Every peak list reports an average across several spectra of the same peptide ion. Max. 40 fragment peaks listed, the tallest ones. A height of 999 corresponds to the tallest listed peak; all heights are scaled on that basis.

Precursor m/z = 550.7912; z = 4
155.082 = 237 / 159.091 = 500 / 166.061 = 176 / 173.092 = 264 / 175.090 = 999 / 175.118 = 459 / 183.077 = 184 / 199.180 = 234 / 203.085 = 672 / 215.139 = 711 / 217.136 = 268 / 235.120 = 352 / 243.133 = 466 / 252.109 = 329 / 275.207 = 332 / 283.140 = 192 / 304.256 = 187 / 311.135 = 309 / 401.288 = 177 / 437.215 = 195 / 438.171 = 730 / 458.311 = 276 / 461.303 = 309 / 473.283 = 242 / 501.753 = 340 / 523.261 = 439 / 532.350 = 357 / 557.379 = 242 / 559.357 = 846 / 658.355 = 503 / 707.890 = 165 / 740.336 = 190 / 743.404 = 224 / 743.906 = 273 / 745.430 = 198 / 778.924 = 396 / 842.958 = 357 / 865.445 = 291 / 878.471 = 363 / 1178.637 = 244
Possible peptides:
1) AMIEAGAAAVHFE[Methyl]DQLASVKK: 70%
2) AMIEAGAAAVHFED[Methyl]QLASVKK: 30%
Protein: Isocitrate lyase (aceA, P0A9G6)
Protein positions: 174-194
Species: Escherichia coli
Marked peaks, assuming the first: 175.09 is a2, 203.09 is b2, 275.21 is y2, 461.30 is y4, 532.35 is y5, 658.36 is y11++, 707.89 is y12++, 743.40 is y13++, 743.91 is y13++ isotope, 778.92 is y14++, 842.96 is y16++, 878.47 is y17++, 1178.64 is y10

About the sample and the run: The sample originates from Escherichia coli. Method used for fragmentation: HCD.